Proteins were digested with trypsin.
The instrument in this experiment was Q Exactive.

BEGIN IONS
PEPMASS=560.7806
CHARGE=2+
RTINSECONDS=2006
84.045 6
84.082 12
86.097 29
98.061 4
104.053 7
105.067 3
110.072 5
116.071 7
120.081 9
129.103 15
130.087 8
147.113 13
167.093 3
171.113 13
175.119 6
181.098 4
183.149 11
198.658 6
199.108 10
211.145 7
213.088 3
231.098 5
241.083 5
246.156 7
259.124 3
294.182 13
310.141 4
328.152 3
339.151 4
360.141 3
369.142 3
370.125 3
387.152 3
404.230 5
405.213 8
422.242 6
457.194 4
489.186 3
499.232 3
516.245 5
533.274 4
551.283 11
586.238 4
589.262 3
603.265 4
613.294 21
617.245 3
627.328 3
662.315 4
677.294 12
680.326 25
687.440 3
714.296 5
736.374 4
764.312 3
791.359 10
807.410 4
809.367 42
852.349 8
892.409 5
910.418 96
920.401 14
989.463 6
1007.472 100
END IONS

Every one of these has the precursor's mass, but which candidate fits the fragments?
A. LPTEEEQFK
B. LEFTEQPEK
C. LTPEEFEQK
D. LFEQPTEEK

Select A (LPTEEEQFK). Matched b and y ions per candidate: 9 for A, 2 for B, 5 for C and 2 for D.

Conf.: firm, 99%
Peaks accounted for: y1 +K (147.113) | y2 +F (294.182) | y3 +Q (422.242) | y4 +E (551.283) | y5 +E (680.326) | y6 +E (809.367) | y7 +T (910.418) | y8 +P (1007.472) | b2 +LP (211.145) | y1-H2O (129.103) | y1-NH3 (130.087) | y3-H2O (404.230) | y3-NH3 (405.213) | y4-H2O (533.274) | y5-H2O (662.315) | y6-H2O (791.359) | y7-H2O (892.409) | y8-H2O (989.463) | a2 (183.149) | int PT-CO (171.113) | int PT-H2O (181.098) | int PT (199.108) | int TE-H2O (213.088) | int TE (231.098) | int PTE-H2O (310.141) | int PTE (328.152) | int TEE (360.141) | int EEQ-H2O (369.142) | int EEQ (387.152) | int PTEE (457.194) | int TEEE (489.186) | int PTEEE (586.238) | int PTEEEQ (714.296) | imm(E-H2O) (84.045) | imm(K-NH3) (84.082) | imm(L/I) (86.097) | imm(F) (120.081)